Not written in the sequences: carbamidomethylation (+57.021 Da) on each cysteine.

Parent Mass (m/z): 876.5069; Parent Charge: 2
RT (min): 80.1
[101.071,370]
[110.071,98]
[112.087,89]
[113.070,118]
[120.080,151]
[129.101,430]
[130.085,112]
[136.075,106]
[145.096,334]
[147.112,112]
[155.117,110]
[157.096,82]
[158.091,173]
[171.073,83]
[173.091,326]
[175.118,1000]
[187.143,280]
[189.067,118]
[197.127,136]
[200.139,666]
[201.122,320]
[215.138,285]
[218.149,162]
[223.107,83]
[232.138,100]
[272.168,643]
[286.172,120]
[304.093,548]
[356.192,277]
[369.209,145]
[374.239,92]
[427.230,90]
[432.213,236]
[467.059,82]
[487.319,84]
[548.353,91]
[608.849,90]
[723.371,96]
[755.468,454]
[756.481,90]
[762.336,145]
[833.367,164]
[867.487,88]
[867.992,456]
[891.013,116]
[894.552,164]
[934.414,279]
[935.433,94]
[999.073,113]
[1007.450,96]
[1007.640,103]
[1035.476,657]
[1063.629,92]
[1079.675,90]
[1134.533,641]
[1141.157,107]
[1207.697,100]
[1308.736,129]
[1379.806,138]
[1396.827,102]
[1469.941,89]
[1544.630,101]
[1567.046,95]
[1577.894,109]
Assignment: NLQATEALRPLLSAVR - fairly confident
Molecular formula: C76H134N24O23; Intensity explained: 32%; Cleavages seen: 5 of 15; Protein's organism: Streptomyces coelicolor; Stretches of unproven order: N1-Q3, T5-E6, A7-R9, P10-V15
Fragment ions:
immonium Q 101.07
immonium R-NH3 112.09
y1-NH3 158.09
y1 175.12
a2 200.14
b3 356.19
b4 427.23
y10^2 548.35
y7 755.47
precursor-NH3^2 867.99
y8-NH3 894.55
y9-NH3 1007.64
y13-NH3 1379.81
y13 1396.83
b15 1577.89

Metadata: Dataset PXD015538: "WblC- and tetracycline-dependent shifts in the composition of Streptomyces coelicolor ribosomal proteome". Biological source: Streptomyces coelicolor A3(2). The protein sample was treated with trypsin for digestion. MS/MS on Q Exactive, fragmentation by HCD.